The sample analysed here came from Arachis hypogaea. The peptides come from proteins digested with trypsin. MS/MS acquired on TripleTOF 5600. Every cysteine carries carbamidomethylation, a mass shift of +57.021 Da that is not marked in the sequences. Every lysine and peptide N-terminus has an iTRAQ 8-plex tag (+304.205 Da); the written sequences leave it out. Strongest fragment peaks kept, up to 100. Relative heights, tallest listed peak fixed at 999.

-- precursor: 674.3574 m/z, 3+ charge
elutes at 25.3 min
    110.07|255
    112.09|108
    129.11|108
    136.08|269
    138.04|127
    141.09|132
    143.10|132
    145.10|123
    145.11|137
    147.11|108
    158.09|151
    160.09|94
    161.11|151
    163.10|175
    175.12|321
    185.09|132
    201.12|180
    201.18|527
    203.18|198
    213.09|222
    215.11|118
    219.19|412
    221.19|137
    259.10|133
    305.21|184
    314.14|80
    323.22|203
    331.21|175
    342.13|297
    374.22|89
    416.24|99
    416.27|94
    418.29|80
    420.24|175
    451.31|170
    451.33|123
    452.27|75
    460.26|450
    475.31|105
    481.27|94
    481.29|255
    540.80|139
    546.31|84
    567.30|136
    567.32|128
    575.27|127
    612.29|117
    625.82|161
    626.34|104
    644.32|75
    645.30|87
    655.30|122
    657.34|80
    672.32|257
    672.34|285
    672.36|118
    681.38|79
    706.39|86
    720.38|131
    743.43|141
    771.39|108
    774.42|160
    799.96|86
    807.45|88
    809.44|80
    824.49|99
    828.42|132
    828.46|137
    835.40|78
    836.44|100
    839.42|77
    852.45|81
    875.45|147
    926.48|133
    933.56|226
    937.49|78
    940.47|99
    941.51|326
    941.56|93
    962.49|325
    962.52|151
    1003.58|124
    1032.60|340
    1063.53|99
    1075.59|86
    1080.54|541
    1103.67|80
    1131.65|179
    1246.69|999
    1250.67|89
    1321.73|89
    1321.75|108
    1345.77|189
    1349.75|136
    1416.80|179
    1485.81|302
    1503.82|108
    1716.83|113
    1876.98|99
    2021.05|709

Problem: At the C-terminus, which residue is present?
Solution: Arginine, written R.

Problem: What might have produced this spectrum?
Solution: FDREIDIGVPDEVGR (0.99)

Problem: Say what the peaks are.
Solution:
* 112.09 = imm(R-NH3)
* 158.09 = y1-NH3
* 175.12 = y1
* 331.21 = y3
* 342.13 = internal-PDE
* 452.27 = b1
* 460.26 = y4
* 567.30 = b2
* 575.27 = y5
* 655.30 = y6-NH3
* 672.34 = y6
* 706.39 = b3-NH3
* 771.39 = y7
* 828.42 = y8
* 852.45 = b4
* 941.51 = y9
* 1063.53 = b6-NH3
* 1080.54 = b6
* 1250.67 = b8
* 1349.75 = b9
* 2021.05 = prec

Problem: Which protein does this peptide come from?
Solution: dolichol kinase (Ahy_B03g066409, A0A445A3Z4), residues 572 to 586; the same sequence is also encoded elsewhere (other genes: 9).

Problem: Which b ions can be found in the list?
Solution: b1, b2, b4, b6, b8 and b9.

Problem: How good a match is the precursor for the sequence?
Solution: Referenced to the computed m/z of 674.3584, the error is -1.4 ppm.

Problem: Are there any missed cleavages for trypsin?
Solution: 1 (after R3).